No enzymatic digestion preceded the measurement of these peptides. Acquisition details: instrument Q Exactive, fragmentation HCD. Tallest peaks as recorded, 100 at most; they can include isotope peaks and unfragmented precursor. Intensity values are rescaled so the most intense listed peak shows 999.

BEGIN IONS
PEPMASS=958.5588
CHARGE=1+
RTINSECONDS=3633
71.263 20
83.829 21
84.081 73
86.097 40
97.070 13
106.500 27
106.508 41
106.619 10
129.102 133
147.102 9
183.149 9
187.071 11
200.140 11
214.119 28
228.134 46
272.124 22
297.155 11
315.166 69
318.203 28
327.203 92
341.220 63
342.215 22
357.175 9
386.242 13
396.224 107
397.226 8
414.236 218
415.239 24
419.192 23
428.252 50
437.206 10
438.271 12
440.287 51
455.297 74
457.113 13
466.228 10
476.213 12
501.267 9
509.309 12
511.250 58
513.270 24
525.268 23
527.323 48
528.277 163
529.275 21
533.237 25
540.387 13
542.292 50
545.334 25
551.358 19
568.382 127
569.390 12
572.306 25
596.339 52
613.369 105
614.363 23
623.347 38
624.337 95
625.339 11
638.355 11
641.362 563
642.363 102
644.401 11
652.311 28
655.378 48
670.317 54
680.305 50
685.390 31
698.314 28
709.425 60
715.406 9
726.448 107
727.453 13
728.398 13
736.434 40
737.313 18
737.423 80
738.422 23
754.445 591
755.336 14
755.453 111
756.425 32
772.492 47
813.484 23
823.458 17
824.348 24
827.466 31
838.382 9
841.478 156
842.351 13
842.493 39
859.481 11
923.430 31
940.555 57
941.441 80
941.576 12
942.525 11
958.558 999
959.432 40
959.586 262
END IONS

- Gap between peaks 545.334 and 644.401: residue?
  Spacing 99.067 -> valine (V), residue mass 99.068.

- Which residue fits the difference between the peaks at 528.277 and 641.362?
  They sit 113.085 apart, and that matches leucine or isoleucine (L/I) (residue mass 113.084).

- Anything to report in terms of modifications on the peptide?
  No.

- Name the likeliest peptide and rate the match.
    GEKVNIISV (prob. 99%)

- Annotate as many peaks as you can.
  immonium K-NH3 = 84.08, immonium L/I = 86.10, b_2 = 187.07, int NI-CO = 200.14, int VN = 214.12, int NI = 228.13, b_3 = 315.17, y_3 = 318.20, int VNI = 327.20, int NII = 341.22, int KVN = 342.22, a_4 = 386.24, b_4-H2O = 396.22, b_4-H2O+i = 397.23, b_4 = 414.24, b_4+i = 415.24, int NIIS = 428.25, int VNII = 440.29, int KVNI = 455.30, b_5-NH3 = 511.25, y_5-H2O = 527.32, b_5 = 528.28, b_5+i = 529.28, y_5 = 545.33, a_6 = 613.37, b_6-H2O = 623.35, b_6-NH3 = 624.34, b_6-NH3+i = 625.34, b_6 = 641.36, b_6+i = 642.36, y_6 = 644.40, a_7 = 726.45, a_7+i = 727.45, b_7-H2O = 736.43, b_7-NH3 = 737.42, b_7-NH3+i = 738.42, b_7 = 754.45, b_7+i = 755.45, y_7 = 772.49, a_8 = 813.48, b_8-H2O = 823.46, b_8 = 841.48, precursor-H2O = 940.56, precursor = 958.56

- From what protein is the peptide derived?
  Eukaryotic translation initiation factor 2A (EIF2A, Q9BY44), residues 56 to 64.

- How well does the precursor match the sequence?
  Calc. m/z 958.5568, error +2.1 ppm.